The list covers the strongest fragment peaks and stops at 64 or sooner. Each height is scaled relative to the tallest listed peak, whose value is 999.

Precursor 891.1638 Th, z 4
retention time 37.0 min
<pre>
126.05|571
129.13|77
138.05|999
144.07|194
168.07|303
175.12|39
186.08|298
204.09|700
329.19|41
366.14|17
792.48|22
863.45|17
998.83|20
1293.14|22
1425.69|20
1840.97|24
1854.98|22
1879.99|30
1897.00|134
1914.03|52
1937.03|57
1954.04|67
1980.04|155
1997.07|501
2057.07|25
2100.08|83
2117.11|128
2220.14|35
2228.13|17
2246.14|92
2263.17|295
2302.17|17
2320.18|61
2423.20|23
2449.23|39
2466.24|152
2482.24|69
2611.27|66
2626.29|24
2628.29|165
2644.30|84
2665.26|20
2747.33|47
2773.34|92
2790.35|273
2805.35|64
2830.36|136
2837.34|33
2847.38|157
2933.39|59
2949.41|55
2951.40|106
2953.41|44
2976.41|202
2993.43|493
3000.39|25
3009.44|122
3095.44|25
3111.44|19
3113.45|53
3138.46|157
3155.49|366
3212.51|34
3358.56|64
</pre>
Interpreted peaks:
mz,ion
138.05,HexNAc fragment
144.07,HexNAc fragment
168.07,HexNAc-2H2O
175.12,y1+
186.08,HexNAc-H2O
204.09,HexNAc
329.19,b3+
366.14,HexHexNAc
792.48,b7+
1914.03,Y0+
2117.11,Y1+
2263.17,Y1+Fuc+
2320.18,Y2+
2466.24,Y2+Fuc+
2482.24,Y3+
2644.30,Y4+
First choice: TARPPLREQQFN[Glycan:HexNAc5Hex3Fuc1]STIR
Probability: 90%
Bonds covered: 3 of 15

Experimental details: The sample was sourced from Homo sapiens. Sample details: strain: THP-1; material: cells; health: childhood acute monocytic leukemia; extract: MHC-I immunoprecipitated peptides (W6/32); medium: RPMI 1640 with 10% FBS. Digest: trypsin. Measured on Orbitrap Exploris 480.